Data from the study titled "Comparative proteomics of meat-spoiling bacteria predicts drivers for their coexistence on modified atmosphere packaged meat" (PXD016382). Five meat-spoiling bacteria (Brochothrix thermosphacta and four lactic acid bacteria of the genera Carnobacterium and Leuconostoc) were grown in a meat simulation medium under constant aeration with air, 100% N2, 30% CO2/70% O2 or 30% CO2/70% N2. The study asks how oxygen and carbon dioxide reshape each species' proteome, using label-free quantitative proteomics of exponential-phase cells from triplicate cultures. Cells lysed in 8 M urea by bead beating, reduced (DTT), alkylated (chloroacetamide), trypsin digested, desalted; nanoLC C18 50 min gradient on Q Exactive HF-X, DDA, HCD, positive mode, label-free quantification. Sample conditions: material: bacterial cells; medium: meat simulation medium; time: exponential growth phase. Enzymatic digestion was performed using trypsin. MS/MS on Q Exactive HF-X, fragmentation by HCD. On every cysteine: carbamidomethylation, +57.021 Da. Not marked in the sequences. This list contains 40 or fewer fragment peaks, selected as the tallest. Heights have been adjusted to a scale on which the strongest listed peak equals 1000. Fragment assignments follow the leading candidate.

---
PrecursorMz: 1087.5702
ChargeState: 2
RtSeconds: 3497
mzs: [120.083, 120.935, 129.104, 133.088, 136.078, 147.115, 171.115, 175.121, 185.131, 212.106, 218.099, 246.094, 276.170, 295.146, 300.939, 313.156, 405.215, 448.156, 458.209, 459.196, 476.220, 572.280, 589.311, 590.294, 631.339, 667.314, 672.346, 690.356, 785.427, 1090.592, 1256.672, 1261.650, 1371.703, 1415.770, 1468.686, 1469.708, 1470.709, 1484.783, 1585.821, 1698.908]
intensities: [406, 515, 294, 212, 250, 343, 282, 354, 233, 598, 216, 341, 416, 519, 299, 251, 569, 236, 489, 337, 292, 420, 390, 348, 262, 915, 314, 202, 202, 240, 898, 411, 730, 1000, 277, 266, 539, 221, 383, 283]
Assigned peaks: [(147.115, "y1 +K"), (1256.672, "y11"), (1371.703, "y12 +D"), (1484.783, "y13 +I"), (1585.821, "y14 +T"), (1698.908, "y15 +L"), (212.106, "b2 +NP"), (313.156, "b3 +T"), (476.220, "b4 +Y"), (589.311, "b5 +L"), (690.356, "b6 +T"), (129.104, "y1-H2O"), (295.146, "b3-H2O"), (458.209, "b4-H2O"), (459.196, "b4-NH3"), (572.280, "b5-NH3"), (672.346, "b6-H2O"), (785.427, "b7-H2O"), (185.131, "IA internal"), (136.078, "imm. Y")]
Peptide candidates:
* NPTYLTIDPTNSYLYSIAK: 0.90
Modified residues: none
Explained intensity: 49%
Cleavages seen: 8 of 18
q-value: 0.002
Neutral mass: 2173.126 Da
Order not shown by the fragments: N1-P2, P9-A18